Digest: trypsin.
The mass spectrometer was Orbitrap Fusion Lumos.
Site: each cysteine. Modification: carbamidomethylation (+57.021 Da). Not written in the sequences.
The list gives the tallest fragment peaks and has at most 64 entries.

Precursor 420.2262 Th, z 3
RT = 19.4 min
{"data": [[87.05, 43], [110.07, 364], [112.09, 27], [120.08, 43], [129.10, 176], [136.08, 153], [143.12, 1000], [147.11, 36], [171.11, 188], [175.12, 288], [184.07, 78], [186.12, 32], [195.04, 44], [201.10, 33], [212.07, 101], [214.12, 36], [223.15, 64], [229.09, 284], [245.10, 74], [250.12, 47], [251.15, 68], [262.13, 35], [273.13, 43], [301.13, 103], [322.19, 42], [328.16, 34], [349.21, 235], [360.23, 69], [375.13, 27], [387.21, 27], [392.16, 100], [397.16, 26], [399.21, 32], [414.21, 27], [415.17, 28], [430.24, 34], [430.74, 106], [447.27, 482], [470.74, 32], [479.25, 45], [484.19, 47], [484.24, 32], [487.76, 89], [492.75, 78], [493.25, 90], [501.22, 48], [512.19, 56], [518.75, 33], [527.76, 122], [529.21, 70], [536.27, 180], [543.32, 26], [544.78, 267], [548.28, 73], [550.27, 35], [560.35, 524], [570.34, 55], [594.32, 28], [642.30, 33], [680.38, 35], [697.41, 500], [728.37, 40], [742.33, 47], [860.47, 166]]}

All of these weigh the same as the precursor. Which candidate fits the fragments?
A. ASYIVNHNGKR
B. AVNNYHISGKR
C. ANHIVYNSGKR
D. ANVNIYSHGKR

Answer: B
b and y ion matches: 3 for A, 12 for B, 4 for C and 6 for D.

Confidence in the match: very strong
Marked peaks: {"143.12": "a2", "560.35": "y5", "697.41": "y6", "447.27": "y4", "110.07": "immonium H", "175.12": "y1", "229.09": "int(NN)", "544.78": "y9++", "349.21": "y6++", "171.11": "b2", "536.27": "y9-NH3++", "860.47": "y7", "136.08": "immonium Y", "430.74": "y7++", "301.13": "int(YH)", "392.16": "int(NNY)", "487.76": "y8++", "529.21": "int(NNYH)", "360.23": "y3", "251.15": "int(HI)", "223.15": "int(HI-CO)", "479.25": "y8-NH3++", "273.13": "int(YH-CO)", "87.05": "immonium N", "214.12": "int(VN)", "680.38": "y6-NH3", "430.24": "y4-NH3", "328.16": "int(VNN)", "201.10": "int(NN-CO)", "186.12": "int(GK)", "415.17": "int(NYH)", "594.32": "y10++", "112.09": "immonium R-NH3", "414.21": "int(YHI)", "543.32": "y5-NH3"}